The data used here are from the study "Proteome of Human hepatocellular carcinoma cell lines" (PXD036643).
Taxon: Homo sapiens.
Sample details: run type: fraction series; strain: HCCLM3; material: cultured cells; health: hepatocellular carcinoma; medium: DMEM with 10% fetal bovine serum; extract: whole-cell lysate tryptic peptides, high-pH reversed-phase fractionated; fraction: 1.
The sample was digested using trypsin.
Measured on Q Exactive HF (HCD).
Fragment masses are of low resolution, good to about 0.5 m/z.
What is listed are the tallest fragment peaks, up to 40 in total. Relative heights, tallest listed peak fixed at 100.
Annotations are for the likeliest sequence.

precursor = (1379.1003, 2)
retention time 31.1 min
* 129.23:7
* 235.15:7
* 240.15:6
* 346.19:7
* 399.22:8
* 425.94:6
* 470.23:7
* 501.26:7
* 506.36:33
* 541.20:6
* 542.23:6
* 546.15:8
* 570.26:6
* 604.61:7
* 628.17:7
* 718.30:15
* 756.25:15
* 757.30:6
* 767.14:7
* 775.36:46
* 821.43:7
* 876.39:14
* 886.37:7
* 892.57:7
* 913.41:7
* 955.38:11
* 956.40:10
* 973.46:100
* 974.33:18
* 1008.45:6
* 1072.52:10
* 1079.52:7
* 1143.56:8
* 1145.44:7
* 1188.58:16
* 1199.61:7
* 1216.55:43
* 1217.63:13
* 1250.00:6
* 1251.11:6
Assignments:
- y3 +QAK, 346.19
- y4 +C(cam), 506.36
- y6 +PD, 718.30
- y7 +G, 775.36
- y8 +T, 876.39
- y9 +P, 973.46
- y10 +V, 1072.52
- y11 +A, 1143.56
- b5, 546.15
- b9, 1008.45
- b10 +A, 1079.52
- b11 +H, 1216.55
- y1-18, 129.23
- y9-18, 955.38
- b11-17, 1199.61
- a11, 1188.58
- y9 M+1, 974.33
- b11 M+1, 1217.63
Likeliest peptide: SSEKNEDFAAHPGEDAVPTGPDC(cam)QAK
Estimated confidence: strong
Chemical formula: C114H173N33O45S | Matched intensity: 70% | Backbone bonds with an ion: 12 of 25 | Observed mass: 2756.186 Da | Residues whose order the peaks leave open: S1-N5, E6-A9, P12-D15, P21-D22, Q24-K26